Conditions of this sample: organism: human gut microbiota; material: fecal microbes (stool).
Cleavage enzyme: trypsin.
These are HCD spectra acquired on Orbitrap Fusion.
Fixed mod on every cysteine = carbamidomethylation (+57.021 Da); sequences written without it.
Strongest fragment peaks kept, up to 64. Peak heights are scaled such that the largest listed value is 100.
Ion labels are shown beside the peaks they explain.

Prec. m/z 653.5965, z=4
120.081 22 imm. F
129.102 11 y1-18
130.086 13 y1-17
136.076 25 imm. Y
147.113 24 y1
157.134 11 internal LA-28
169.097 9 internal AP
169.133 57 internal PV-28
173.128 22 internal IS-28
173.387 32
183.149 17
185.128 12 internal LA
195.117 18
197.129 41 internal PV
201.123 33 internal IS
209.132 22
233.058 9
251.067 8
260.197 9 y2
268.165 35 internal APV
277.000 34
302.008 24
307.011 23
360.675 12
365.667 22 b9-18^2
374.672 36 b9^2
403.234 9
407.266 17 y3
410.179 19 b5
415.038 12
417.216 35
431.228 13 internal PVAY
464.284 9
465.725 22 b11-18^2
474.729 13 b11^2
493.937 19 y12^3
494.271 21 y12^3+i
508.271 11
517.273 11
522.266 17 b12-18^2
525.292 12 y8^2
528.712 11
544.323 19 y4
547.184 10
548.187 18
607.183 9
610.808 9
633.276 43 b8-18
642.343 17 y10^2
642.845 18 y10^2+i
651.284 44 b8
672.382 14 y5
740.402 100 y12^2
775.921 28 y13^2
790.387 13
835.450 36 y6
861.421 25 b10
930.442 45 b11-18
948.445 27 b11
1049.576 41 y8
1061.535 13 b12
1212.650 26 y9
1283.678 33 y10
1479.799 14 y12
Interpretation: AGSGHPGSPISLAPVAYTLYQHFIK
P(correct): 99%
PTMs: none
Molecular formula: C122H183N31O33
Theoretical neutral mass: 2610.3595 Da
Precursor error: -1.0 ppm
Matched intensity: 75%
Bonds covered: 16 of 24
Measured neutral mass: 2610.357 Da
Stretches of unproven order: A1-H5, P6-S8, P14-V15, T18-L19